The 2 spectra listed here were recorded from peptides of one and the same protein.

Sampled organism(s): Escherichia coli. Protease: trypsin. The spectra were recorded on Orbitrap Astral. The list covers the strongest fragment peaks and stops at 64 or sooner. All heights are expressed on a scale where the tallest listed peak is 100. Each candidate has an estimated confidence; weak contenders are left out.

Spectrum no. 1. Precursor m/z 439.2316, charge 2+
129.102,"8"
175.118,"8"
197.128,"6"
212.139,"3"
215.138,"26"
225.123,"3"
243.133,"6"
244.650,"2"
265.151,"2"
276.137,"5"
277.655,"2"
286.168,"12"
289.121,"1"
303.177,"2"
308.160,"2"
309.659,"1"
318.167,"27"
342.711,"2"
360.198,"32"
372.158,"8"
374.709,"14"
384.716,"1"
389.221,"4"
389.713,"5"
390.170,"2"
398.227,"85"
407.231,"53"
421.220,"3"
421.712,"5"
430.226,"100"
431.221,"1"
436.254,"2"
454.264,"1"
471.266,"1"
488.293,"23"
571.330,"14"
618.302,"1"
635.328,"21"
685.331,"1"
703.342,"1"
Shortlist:
* EIM(+15.99)KGQR, high, 99%
Ions assigned:
* 175.118 = y1
* 215.138 = a2
* 225.123 = b2-H2O
* 243.133 = b2
* 244.650 = y4++
* 276.137 = int. M(+15.99)K
* 286.168 = y5-CH4SO++
* 303.177 = y2
* 318.167 = y5++
* 342.711 = y6-CH4SO++
* 360.198 = y3
* 372.158 = b3-H2O
* 374.709 = y6++
* 389.221 = int. IM(+15.99)K
* 390.170 = b3
* 407.231 = parent-CH4SO++
* 430.226 = parent-H2O++
* 454.264 = b4-CH4SO
* 471.266 = y4-NH3
* 488.293 = y4
* 571.330 = y5-CH4SO
* 618.302 = y5-NH3
* 635.328 = y5
* 685.331 = b6-H2O
* 703.342 = b6

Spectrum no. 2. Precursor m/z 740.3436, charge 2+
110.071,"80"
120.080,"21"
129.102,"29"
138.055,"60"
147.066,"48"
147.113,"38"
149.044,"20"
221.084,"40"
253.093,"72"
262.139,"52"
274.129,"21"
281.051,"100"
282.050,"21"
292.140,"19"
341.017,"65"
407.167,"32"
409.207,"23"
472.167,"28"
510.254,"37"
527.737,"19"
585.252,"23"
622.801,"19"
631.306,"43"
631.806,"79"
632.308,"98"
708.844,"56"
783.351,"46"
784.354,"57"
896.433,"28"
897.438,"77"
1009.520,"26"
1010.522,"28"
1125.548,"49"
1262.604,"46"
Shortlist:
* AM(+15.99)HDIIASDTFDK, high, 99%
Ions assigned:
* 110.071 = Imm-H
* 120.080 = Imm-F
* 129.102 = y1-H2O
* 147.113 = y1
* 262.139 = y2
* 292.140 = b3-CH4SO
* 407.167 = b4-CH4SO
* 409.207 = y3
* 510.254 = y4
* 631.306 = y11++
* 783.351 = y7
* 896.433 = y8
* 1009.520 = y9
* 1010.522 = y9 M+1

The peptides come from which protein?
Periplasmic chaperone Spy (spy, Q8XDZ4).

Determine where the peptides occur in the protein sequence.
EIMKGQR (67-73), AMHDIIASDTFDK (86-98).

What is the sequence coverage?
Coverage = 20/161 residues = 12%.